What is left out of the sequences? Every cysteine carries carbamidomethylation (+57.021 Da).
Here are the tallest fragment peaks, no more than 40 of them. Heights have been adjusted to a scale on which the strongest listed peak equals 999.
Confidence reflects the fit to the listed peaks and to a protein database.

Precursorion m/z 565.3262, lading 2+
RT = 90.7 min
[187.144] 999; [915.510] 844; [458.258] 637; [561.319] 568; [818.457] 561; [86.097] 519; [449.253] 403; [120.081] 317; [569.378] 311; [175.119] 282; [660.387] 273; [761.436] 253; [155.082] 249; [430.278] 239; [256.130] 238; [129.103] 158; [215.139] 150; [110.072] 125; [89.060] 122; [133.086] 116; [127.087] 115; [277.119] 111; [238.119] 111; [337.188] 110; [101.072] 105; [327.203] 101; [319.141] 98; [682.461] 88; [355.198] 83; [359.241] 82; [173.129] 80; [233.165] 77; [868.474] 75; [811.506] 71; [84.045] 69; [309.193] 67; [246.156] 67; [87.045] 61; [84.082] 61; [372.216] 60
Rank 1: TIPGTVMALAR
Certainty: 99%
Modifications: none | Formula: C49H88N14O14S | Monoisotopic mass: 1128.6325 Da | Precursor mass error: +4.7 ppm | Intensity explained: 74% | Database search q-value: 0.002 | Taxon: Candidatus Nitrospira | Observed mass: 1128.638 Da
Peaks accounted for:
Imm-L/I 86.097
int PG-CO 127.087
int PG 155.082
y1 175.119
a2 187.144
b2 215.139
int PGT-H2O 238.119
y2 246.156
int PGT 256.130
int PGTV 355.198
y3 359.241
y7-H2O++ 372.216
y4 430.278
y9-H2O++ 449.253
y9++ 458.258
y5 561.319
y6 660.387
y7 761.436
y8 818.457
y9 915.510

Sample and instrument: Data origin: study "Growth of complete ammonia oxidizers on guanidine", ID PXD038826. Source organism: Candidatus Nitrospira inopinata. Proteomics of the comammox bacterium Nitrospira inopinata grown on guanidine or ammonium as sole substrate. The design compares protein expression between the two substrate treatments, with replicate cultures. The enzyme used for digestion was trypsin. These are HCD spectra acquired on Q Exactive HF.